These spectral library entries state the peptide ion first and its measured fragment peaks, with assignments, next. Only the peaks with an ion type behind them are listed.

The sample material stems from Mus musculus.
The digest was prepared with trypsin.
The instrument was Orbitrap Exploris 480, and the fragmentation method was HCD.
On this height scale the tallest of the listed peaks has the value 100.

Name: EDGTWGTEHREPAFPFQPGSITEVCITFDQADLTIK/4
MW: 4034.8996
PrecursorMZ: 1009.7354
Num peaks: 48
120.081 24 F immonium
129.102 9 y1-H2O+
130.087 9 y1-NH3+
147.113 22 y1+
197.128 15 IT-H2O internal
215.140 11 IT internal
224.103 7 PGS-H2O internal
231.098 9 TE internal
242.114 7 PGS internal
260.196 10 y2+
361.245 17 y3+
474.330 11 y4+
585.286 10 PGSITE internal
589.359 12 y5+
660.393 15 y6+
807.356 21 b14++
814.376 10 b22+++
903.477 56 y8+
924.751 11 b25+++
929.416 15 b16++
984.435 17 b17-H2O++
993.445 100 b17++
996.135 7 b27+++
1050.547 69 y9+
1061.464 22 b19-H2O++
1070.484 7 b19++
1105.001 16 b20-H2O++
1105.482 19 b20-NH3++
1114.003 17 b20++
1114.499 26 b20++ isotope
1151.595 67 y10+
1161.526 10 b21-H2O++
1170.542 33 b21++
1212.054 7 b22-H2O++
1212.566 14 b22-H2O++ isotope
1221.059 7 b22++
1264.672 19 y11+
1276.590 11 b23-H2O++
1285.586 45 b23++
1335.120 13 b24++
1367.692 33 y12+
1386.628 34 b25++
1443.169 7 b26++
1443.668 14 b26++ isotope
1448.638 9 b13-H2O+
1466.743 14 y13+
1484.687 10 b27-H2O++
1613.703 12 b14+
Assignment confidence: 0.99

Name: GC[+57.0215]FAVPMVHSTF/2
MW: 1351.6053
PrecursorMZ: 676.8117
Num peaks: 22
110.071 20 H immonium
120.081 53 F immonium
133.042 7 C(cam) immonium
190.064 9 a2+
218.060 52 b2+
328.168 6 VPM internal
365.128 42 b3+
408.169 13 a4+
436.165 41 b4+
465.227 20 PMVH internal
473.213 7 y4-H2O+
491.226 29 y4+
507.242 13 a5+
535.235 11 b5+
552.263 13 PMVHS internal
590.293 9 y5+
653.304 11 PMVHST internal
800.374 14 y7-H2O+
818.387 100 y7+
917.454 17 y8+
970.487 6 y9-H2O+
1135.554 11 y10+
Assignment confidence: 0.99